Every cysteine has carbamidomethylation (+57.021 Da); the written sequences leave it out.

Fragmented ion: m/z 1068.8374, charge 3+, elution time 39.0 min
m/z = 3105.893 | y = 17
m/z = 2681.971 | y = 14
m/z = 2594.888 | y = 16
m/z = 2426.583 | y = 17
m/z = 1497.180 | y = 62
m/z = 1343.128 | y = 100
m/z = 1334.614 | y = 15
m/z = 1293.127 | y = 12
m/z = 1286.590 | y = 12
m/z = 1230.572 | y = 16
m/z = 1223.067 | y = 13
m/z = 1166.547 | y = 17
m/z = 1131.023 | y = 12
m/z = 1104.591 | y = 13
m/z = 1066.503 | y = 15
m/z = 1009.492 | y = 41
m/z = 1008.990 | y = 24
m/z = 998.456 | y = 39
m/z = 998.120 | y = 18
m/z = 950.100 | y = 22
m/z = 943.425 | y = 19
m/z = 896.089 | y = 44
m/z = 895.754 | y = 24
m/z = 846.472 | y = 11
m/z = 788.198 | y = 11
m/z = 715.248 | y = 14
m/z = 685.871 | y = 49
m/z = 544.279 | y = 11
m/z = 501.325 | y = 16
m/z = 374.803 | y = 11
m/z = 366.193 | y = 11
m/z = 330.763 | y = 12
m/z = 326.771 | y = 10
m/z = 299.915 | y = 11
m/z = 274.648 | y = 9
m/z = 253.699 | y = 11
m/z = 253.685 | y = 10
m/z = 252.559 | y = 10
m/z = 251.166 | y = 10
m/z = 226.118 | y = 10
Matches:
#1 LVFCPQQAEDNKCEDIGIQIDDDGIRR, probability 0.90
Modifications: only the fixed ones | Chemical formula: C133H214N40O48S2 | Mass error: -2.2 ppm | Share of listed intensity explained: 49% | Bond coverage: 11 of 26 | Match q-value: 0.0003 | Source protein: Kunitz-type trypsin inhibitor KTI1 (KTI1, P25272) | Neutral mass: 3203.490 Da
Marked peaks: [(251.166, "y4++"), (366.193, "y6++"), (501.325, "y4"), (544.279, "y9++"), (685.871, "y12++"), (998.120, "y25+++"), (998.456, "y25+++ 13C"), (1008.990, "y17++"), (1009.492, "y17++ 13C"), (1066.503, "y18++"), (1131.023, "y19++"), (1166.547, "y20++"), (1230.572, "y21++"), (1334.614, "y23-NH3++"), (1343.128, "y23++")]

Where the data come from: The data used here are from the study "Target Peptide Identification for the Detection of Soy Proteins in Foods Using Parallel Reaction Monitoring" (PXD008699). organism=Glycine max. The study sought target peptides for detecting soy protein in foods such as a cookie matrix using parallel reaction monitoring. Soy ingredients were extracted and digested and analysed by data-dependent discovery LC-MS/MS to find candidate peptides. Conditions of this sample: material: seed (soy ingredient); extract: Tris-HCl urea DTT PVPP buffer, tryptic digest. Digest: trypsin. Which instrument and fragmentation? Q Exactive and HCD.